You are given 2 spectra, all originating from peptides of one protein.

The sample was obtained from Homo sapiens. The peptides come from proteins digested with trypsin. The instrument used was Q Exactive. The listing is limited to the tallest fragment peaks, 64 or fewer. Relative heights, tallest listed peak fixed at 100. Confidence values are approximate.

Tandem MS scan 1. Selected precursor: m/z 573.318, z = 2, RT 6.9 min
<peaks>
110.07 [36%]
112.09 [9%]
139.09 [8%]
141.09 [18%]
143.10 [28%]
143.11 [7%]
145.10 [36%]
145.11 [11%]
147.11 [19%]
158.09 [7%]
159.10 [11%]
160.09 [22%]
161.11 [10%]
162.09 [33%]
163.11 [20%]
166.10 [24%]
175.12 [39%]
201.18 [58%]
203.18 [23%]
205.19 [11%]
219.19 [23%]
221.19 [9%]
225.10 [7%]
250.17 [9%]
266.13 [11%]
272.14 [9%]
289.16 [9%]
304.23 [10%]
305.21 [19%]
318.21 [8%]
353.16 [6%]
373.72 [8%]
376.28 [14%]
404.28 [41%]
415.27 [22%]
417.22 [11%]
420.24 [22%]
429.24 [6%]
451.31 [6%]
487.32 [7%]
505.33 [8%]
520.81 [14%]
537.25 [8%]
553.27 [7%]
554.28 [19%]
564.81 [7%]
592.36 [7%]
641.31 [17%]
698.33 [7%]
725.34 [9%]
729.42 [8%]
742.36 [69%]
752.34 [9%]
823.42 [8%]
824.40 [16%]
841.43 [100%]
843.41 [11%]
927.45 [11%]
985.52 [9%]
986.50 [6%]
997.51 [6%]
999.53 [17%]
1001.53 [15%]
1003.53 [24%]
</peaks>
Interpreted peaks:
110.07	imm. H
112.09	imm. R-17
158.09	y(1)-17
175.12	y(1)
272.14	y(2)-17
289.16	y(2)
305.21	tag ion
353.16	internal SHQ
376.28	a(1)
404.28	b(1)
417.22	y(3)
420.24	b(5)-18^2
429.24	b(5)^2
487.32	b(2)-18
505.33	b(2)
537.25	y(4)-17
554.28	y(4)
564.81	parent-17^2
592.36	b(3)
641.31	y(5)
725.34	y(6)-17
729.42	b(4)
742.36	y(6)
Proposed peptide: [+304.2054]-VTSHQNR (confidence 99%)

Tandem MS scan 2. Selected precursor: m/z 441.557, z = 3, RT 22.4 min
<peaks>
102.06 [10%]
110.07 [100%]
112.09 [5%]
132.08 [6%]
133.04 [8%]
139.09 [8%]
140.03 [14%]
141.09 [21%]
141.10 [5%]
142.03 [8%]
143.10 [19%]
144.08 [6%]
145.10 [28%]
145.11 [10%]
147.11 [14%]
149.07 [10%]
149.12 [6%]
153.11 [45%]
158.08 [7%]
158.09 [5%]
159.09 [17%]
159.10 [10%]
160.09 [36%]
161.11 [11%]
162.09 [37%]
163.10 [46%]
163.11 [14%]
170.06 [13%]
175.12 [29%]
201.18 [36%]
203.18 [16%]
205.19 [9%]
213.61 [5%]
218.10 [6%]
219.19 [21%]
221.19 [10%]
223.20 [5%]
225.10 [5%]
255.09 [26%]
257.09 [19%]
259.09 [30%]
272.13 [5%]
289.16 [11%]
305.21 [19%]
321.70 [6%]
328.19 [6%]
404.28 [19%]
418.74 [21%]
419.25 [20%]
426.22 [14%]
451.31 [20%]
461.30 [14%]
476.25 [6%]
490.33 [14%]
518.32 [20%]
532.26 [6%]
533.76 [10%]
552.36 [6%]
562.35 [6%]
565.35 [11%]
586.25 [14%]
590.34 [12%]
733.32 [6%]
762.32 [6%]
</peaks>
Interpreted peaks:
102.06	imm. E
110.07	imm. H
112.09	imm. R-17
133.04	imm. C(cam)
158.09	y(1)-17
175.12	y(1)
213.61	y(3)^2
272.13	y(2)-17
289.16	y(2)
404.28	b(1)
426.22	y(3)
461.30	b(2)
562.35	a(3)
586.25	y(4)
590.34	b(3)
733.32	y(5)
Proposed peptide: [+304.2054]-VGEFC[+57.0215]HNR (confidence 99%)

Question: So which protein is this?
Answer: Ubiquitin-like modifier-activating enzyme 1 (UBA1, P22314).

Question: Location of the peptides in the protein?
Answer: VGEFCHNR (175-182), VTSHQNR (545-551).

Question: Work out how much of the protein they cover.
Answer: They cover 15 of 1058 residues (1%).